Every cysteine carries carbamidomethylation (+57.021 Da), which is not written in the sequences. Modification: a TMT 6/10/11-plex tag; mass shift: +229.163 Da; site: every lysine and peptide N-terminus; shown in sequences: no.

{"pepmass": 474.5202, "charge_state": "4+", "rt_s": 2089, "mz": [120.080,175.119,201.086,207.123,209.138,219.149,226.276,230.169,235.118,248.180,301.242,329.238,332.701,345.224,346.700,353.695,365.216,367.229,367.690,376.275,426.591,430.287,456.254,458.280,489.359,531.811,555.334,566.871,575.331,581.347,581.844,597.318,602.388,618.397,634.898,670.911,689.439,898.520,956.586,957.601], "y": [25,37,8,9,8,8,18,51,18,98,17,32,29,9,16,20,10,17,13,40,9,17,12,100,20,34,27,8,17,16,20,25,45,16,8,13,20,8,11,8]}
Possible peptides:
1) HTEHVFALRPVGFR | confident, 99%
Modifications: only the fixed ones; Molecular formula: C85[13C]4H136N25[15N]O20; Theoretical neutral mass: 1894.0529 Da; Explained intensity: 40%; Bonds covered: 7 of 13; Protein's organism: Homo sapiens
Identified fragments:
mz,ion
120.080,imm. F
175.119,y1
230.169,intact tag
367.229,b1
367.690,b4++
458.280,y8++
531.811,y9++
575.331,y5
581.347,y10++
581.844,y10++ isotope
597.318,b3
898.520,y8-NH3

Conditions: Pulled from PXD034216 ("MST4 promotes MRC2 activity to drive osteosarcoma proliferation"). Sample origin: Homo sapiens. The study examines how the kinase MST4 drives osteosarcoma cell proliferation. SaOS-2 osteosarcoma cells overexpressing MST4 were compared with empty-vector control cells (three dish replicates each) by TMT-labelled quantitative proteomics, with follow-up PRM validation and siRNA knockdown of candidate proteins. Sample details: strain: SaOS-2; material: osteosarcoma cells; tmt mix: MST4 overexpression and empty vector control, three replicates each. Enzymatic digestion was performed using trypsin. Spectra from Orbitrap Fusion, fragmentation method HCD.